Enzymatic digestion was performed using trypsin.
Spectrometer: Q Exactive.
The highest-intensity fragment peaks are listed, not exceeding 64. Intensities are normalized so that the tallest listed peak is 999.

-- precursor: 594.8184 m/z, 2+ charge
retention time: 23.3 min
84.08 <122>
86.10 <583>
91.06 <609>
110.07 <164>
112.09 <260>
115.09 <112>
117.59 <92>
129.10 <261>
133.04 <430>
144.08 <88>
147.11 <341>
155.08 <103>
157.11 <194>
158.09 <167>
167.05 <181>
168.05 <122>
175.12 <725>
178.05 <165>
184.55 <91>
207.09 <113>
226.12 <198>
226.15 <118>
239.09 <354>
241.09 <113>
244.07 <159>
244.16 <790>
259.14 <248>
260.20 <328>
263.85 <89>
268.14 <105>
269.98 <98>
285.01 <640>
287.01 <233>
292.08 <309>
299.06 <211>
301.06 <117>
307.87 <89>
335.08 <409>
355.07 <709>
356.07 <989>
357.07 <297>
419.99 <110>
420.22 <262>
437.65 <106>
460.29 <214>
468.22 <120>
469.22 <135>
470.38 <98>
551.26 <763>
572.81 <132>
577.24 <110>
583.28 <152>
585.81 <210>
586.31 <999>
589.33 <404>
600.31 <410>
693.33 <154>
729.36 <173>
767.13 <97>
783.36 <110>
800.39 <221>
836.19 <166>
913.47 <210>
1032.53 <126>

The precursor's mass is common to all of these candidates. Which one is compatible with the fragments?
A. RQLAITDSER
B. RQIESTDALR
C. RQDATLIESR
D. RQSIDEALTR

Choice D (RQSIDEALTR). Ion matches (b and y): 2 for A, 2 for B, 2 for C and 8 for D.

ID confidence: 99%
Interpreted peaks: 175.12 = y_1, 460.29 = y_4, 589.33 = y_5, 1032.53 = y_9, 600.31 = b_5, 729.36 = b_6, 800.39 = b_7, 913.47 = b_8, 157.11 = y_1-H2O, 158.09 = y_1-NH3, 259.14 = y_2-NH3, 268.14 = b_2-NH3, 583.28 = b_5-NH3, 783.36 = b_7-NH3, 585.81 = precursor-H2O++, 586.31 = precursor-NH3++, 86.10 = Imm-L/I, 112.09 = Imm-R-NH3